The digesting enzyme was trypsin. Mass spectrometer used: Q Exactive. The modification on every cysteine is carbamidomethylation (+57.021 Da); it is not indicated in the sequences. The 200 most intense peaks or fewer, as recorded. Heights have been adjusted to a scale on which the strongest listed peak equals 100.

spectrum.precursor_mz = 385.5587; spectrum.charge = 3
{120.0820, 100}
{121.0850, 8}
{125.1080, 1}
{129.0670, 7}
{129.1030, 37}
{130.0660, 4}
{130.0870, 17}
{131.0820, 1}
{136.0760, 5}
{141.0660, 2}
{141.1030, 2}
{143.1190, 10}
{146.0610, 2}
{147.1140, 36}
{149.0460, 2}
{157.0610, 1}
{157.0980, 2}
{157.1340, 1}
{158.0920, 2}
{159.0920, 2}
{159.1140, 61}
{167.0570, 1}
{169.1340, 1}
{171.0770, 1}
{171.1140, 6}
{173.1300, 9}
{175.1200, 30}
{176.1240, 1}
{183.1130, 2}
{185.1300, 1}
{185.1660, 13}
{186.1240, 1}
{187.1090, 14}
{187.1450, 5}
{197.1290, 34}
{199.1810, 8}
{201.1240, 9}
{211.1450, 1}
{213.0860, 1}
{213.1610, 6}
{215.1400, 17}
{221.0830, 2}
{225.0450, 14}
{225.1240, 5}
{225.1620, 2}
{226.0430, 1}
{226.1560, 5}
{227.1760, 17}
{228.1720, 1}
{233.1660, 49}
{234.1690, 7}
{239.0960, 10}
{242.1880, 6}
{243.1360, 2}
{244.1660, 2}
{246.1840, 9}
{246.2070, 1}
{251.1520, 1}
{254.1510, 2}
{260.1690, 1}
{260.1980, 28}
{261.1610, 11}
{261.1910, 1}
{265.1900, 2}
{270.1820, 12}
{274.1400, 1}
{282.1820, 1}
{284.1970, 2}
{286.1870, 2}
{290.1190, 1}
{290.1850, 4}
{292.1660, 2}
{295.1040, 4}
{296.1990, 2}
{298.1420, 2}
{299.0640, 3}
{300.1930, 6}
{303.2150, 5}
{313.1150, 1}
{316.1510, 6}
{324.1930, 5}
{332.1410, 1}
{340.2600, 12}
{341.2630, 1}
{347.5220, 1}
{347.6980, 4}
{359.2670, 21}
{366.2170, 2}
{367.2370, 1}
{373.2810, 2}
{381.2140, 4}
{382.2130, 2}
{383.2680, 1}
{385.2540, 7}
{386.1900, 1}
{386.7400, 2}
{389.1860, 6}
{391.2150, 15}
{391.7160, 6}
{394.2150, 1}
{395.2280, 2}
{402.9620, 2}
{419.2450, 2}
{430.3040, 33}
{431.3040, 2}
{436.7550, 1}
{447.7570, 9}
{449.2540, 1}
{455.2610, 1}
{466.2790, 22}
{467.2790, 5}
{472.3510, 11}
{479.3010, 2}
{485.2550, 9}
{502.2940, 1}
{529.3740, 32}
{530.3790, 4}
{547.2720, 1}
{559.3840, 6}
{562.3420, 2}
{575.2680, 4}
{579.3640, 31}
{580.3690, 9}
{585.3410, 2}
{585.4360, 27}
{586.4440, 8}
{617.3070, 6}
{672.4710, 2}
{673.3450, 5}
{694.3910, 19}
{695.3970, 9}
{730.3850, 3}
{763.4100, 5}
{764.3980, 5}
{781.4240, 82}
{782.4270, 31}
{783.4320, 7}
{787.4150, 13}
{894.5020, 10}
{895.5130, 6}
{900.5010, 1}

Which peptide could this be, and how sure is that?
IFLSDIYKR
Est. probability: 99%

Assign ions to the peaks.
imm. F 120.0820; imm. F iso1 121.0850; imm. Y 136.0760; y1-NH3 158.0920; y1 175.1200; y1 iso1 176.1240; a2 233.1660; a2 iso1 234.1690; b2 261.1610; y2-NH3 286.1870; y4^2 290.1850; internal-LSD-H2O 298.1420; y2 303.2150; internal-LSD 316.1510; y5^2 347.6980; y6^2 391.2150; y6^2 iso1 391.7160; y7^2 447.7570; y3-NH3 449.2540; y3 466.2790; y3 iso1 467.2790; y4-NH3 562.3420; y4 579.3640; y4 iso1 580.3690; y5 694.3910; y5 iso1 695.3970; y6-H2O 763.4100; y6-NH3 764.3980; y6 781.4240; y6 iso1 782.4270; y6 iso2 783.4320; y7 894.5020; y7 iso1 895.5130

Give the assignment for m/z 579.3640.
What appears at m/z 579.3640 is y4, namely the last 4 residues (IYKR), charge 1+.

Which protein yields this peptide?
Methionine S-methyltransferase (MMT1, Q9LTB2), residues 43 to 51 (shared; other genes: 2).

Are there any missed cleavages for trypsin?
After K8; 1 in total.

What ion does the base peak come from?
For m/z 120.0820, the assignment is imm. F: the immonium ion of phenylalanine.